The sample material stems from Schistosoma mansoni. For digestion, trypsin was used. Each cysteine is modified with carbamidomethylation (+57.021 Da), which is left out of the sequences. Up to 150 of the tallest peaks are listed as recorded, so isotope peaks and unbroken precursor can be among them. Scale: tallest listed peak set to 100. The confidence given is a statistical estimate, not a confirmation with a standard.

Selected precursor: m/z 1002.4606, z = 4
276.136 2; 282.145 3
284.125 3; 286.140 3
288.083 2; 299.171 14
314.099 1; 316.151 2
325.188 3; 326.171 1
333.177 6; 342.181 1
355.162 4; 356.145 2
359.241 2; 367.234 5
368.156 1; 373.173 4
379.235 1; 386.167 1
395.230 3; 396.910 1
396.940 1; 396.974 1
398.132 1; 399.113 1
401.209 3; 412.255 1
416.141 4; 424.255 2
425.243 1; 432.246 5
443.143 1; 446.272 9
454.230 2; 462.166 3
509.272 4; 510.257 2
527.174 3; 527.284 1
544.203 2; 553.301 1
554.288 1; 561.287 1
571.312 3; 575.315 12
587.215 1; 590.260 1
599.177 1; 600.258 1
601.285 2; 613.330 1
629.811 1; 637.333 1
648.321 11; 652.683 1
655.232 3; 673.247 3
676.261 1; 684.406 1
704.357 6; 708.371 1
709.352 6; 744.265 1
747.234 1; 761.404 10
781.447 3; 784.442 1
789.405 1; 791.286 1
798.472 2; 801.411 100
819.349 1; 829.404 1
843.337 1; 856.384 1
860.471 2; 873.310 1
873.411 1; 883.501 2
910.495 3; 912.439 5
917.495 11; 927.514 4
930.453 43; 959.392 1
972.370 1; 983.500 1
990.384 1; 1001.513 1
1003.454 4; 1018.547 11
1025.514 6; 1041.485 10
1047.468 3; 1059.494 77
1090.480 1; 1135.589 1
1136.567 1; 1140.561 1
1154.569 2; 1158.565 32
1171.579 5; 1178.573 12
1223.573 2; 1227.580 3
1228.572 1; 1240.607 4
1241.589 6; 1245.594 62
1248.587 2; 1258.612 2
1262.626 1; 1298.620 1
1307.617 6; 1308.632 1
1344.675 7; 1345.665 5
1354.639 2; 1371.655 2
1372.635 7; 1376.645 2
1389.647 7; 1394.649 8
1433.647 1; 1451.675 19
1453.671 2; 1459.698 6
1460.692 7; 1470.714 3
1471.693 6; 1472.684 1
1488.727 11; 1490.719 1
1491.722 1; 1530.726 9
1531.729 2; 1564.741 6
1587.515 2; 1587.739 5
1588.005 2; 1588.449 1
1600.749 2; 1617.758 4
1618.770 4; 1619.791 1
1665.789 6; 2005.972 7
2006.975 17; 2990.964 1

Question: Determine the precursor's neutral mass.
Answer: M = (m/z − 1.00728) × 4 = 4005.813 Da.

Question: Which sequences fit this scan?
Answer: [Gln->pyro-Glu]-QLTVEKVEDESMVEQQDGDM[Oxidation]SVADVSVEEPEESIAR [probable]

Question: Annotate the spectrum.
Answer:
| m/z | ion |
|---|---|
| 286.140 | int. VAD |
| 288.083 | int. DGD |
| 316.151 | int. SVE |
| 326.171 | b3 |
| 333.177 | b6-NH3²⁺ |
| 356.145 | int. EEP |
| 359.241 | y3 |
| 368.156 | int. EQQ-H2O |
| 373.173 | int. SVAD |
| 386.167 | int. EQQ |
| 401.209 | y7²⁺ |
| 416.141 | int. QDGD |
| 425.243 | b4 |
| 446.272 | y4 |
| 554.288 | b5 |
| 575.315 | y5 |
| 704.357 | y6 |
| 781.447 | b7 |
| 801.411 | y7 |
| 856.384 | b15-NH3²⁺ |
| 910.495 | b8 |
| 912.439 | y8-H2O |
| 930.453 | y8 |
| 1025.514 | b9 |
| 1041.485 | y9-H2O |
| 1059.494 | y9 |
| 1140.561 | y10-H2O |
| 1154.569 | b10 |
| 1158.565 | y10 |
| 1223.573 | b11-H2O |
| 1227.580 | y11-H2O |
| 1241.589 | b11 |
| 1245.594 | y11 |
| 1344.675 | y12 |
| 1372.635 | b12 |
| 1459.698 | y13 |
| 1460.692 | y13 isotope |
| 1471.693 | b13 |
| 1472.684 | b13 isotope |
| 1530.726 | y14 |
| 1531.729 | y14 isotope |
| 1600.749 | b14 |